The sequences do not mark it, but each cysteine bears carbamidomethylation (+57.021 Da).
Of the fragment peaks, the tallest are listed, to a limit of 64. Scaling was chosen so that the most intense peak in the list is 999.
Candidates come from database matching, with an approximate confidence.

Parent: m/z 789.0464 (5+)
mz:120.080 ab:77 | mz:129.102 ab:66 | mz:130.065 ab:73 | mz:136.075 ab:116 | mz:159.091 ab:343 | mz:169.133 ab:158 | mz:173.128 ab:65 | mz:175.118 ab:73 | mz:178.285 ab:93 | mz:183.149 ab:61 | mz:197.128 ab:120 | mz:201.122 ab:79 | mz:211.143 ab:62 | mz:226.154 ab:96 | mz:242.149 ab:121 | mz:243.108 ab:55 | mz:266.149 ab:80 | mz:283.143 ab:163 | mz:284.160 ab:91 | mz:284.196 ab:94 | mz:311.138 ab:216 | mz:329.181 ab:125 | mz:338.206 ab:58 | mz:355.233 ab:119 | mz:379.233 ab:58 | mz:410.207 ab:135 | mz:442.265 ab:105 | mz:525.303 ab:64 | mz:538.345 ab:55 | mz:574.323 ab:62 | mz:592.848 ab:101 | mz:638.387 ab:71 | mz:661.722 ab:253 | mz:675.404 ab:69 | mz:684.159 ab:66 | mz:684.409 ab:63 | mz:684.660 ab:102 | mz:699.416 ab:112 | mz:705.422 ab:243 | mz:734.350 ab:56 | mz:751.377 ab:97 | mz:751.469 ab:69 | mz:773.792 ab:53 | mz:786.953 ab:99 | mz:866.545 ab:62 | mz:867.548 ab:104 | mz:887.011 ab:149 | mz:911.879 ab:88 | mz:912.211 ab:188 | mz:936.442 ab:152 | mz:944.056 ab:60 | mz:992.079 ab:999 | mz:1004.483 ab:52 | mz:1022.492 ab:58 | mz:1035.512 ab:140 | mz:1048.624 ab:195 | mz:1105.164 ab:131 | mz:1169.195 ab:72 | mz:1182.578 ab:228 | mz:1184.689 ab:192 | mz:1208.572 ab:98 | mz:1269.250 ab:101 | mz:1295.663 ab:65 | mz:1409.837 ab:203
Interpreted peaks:
m/z 175.118: y1
m/z 538.345: y4
m/z 675.404: y5
m/z 338.206: y5++
m/z 1184.689: y10
m/z 592.848: y10++
m/z 1409.837: y12
m/z 705.422: y12++
m/z 786.953: y13++
m/z 887.011: y15++
m/z 992.079: y17++
m/z 661.722: y17+++
m/z 1048.624: y18++
m/z 699.416: y18+++
m/z 1105.164: y19++
m/z 1169.195: y20++
m/z 1269.250: y22++
m/z 911.879: y24+++
m/z 311.138: b2
m/z 410.207: b3
m/z 751.377: b6
m/z 1022.492: b9
m/z 1208.572: b10
m/z 734.350: b6-NH3
m/z 1004.483: b9-H2O
m/z 283.143: a2
m/z 169.133: int. PV-CO
m/z 173.128: int. SL-CO
m/z 183.149: int. LP-CO
m/z 197.128: int. PV
m/z 201.122: int. SL
m/z 211.143: int. LP
m/z 226.154: int. PK
m/z 242.149: int. LQ
m/z 243.108: int. QN
m/z 266.149: int. PVS-H2O
m/z 284.160: int. PVS
m/z 284.196: int. ALV
m/z 329.181: int. SLQ
m/z 355.233: int. LQL
m/z 442.265: int. SLQL
m/z 525.303: int. PVSLQ
m/z 574.323: int. PLSLY
m/z 638.387: int. PVSLQL
m/z 120.080: immonium F
m/z 136.075: immonium Y
m/z 159.091: immonium W
m/z 912.211: y24+++ isotope
Likeliest peptide: YFVVQNPSSWPVSLQLLPLSLYPKPEALVHLLHR
Est. probability: 0.99
Share of listed intensity explained: 82%
Bond coverage: 17 of 33
Taxon: Homo sapiens
Neutral mass: 3940.196 Da
Order not shown by the fragments: Y1-F2, V4-N6, P7-S9, P11-V12, S13-L14, P18-L19, S20-L21, P23-K24, P25-V29, L31-H33

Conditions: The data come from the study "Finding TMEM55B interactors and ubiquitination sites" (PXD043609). Organism: Homo sapiens. Experimental condition: strain: U2OS; material: cells; genotype: overexpression of TMEM55B-GFP; extract: GFP immunoprecipitation, gel bands. The protein sample was treated with trypsin for digestion. Run on Orbitrap Fusion Lumos, fragmented with HCD.